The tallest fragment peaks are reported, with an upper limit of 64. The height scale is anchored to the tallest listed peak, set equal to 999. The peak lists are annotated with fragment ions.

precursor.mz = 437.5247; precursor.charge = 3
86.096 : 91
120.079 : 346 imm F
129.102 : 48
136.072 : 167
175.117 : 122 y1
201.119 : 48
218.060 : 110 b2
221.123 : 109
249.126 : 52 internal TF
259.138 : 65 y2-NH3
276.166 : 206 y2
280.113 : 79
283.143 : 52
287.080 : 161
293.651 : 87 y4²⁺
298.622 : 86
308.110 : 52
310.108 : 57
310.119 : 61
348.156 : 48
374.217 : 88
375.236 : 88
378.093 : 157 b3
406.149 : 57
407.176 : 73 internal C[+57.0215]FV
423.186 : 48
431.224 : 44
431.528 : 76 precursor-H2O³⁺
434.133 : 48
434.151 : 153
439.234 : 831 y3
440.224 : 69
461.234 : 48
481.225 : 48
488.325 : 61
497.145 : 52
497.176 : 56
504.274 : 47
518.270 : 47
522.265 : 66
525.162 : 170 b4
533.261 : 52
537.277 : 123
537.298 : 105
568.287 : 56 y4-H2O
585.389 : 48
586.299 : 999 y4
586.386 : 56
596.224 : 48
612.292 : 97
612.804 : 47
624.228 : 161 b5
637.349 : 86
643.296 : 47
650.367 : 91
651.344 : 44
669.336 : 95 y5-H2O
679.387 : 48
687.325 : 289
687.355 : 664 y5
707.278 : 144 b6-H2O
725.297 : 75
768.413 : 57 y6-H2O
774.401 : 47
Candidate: GC[+57.0215]C[+57.0215]FVTFYTR - 99%
Theoretical neutral mass: 1309.5584 Da; Precursor mass error: -4.6 ppm; Bond coverage: 8 of 9; Order taken from the database: G1-C2

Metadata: In terms of species, the sample is from Homo sapiens. The sample: strain: 414C2 induced pluripotent stem cell line; material: cells. Digestion protease: trypsin. Acquired on TripleTOF 5600.